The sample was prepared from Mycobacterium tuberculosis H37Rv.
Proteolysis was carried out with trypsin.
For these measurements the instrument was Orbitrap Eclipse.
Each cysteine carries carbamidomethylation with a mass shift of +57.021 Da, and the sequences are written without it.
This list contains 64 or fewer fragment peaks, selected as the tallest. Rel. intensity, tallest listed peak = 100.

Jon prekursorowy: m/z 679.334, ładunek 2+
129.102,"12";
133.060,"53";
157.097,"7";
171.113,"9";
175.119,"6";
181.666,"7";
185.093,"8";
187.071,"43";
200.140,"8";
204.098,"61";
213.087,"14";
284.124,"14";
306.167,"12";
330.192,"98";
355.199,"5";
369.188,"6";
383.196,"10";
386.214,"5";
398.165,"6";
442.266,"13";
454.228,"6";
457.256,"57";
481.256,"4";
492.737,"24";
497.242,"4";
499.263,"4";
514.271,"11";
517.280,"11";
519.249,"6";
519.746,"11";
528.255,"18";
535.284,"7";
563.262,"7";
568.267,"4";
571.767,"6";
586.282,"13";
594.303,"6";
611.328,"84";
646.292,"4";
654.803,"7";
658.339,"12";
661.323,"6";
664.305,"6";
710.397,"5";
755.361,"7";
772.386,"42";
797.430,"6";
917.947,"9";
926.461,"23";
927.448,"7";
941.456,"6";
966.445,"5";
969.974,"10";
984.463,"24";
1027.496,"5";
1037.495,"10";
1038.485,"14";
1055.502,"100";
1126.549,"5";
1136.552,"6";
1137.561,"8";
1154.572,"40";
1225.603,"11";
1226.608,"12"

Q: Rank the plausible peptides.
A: AKIESENPDAVAN
Match confidence: confident
Alternatives: none in contention

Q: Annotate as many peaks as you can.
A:
m/z 133.060: y1+
m/z 171.113: int AV
m/z 185.093: int PD-CO
m/z 187.071: y2-NH3+
m/z 200.140: b2+
m/z 204.098: y2+
m/z 213.087: int PD
m/z 284.124: int PDA
m/z 398.165: int NPDA
m/z 442.266: b4+
m/z 454.228: int PDAVA
m/z 492.737: b9++
m/z 519.249: b10-H2O++
m/z 519.746: b10-NH3++
m/z 528.255: b10++
m/z 568.267: y6-H2O+
m/z 586.282: y6+
m/z 658.339: b6+
m/z 755.361: b7-NH3+
m/z 772.386: b7+
m/z 966.445: b9-H2O+
m/z 984.463: b9+
m/z 1037.495: b10-H2O+
m/z 1038.485: b10-NH3+
m/z 1055.502: b10+
m/z 1136.552: b11-H2O+
m/z 1137.561: b11-H2O+ isotope
m/z 1154.572: b11+
m/z 1225.603: b12+
m/z 1226.608: b12+ isotope

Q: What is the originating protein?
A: Meromycolate extension acyl carrier protein (acpM, P9WQF3), residues 93 to 105.